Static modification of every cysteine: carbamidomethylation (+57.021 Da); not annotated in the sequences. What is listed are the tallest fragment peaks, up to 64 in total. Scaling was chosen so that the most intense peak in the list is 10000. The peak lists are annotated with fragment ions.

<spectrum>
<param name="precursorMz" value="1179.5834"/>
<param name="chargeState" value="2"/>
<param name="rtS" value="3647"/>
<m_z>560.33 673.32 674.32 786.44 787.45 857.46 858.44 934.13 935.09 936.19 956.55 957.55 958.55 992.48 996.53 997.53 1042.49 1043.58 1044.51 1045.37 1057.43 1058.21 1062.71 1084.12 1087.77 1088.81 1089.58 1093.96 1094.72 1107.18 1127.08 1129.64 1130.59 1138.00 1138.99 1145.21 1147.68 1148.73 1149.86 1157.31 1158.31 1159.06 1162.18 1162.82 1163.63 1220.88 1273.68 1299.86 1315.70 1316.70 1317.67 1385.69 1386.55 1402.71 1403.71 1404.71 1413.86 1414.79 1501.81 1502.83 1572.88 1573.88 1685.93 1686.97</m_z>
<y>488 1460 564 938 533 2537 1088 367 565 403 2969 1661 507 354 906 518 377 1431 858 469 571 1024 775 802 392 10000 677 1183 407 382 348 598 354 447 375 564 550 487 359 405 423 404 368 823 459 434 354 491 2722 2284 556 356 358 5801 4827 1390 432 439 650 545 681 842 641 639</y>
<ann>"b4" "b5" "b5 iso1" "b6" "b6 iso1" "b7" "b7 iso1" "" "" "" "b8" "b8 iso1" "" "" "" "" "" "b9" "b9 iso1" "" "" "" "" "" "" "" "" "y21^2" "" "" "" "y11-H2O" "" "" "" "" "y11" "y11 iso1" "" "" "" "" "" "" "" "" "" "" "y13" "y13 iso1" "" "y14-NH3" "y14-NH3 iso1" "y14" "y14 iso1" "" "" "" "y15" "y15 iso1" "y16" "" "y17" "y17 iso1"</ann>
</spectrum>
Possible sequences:
  [+43.0058]-ENCLILAVSPANSDLANSDALK (tentative)
Neutral mass: 2357.152 Da

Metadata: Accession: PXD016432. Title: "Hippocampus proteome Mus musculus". The sample under study is from Mus musculus. Proteolytic enzyme: trypsin. Spectra from Orbitrap Fusion ETD, fragmentation method CID. Fragment tolerance: 0.5 m/z.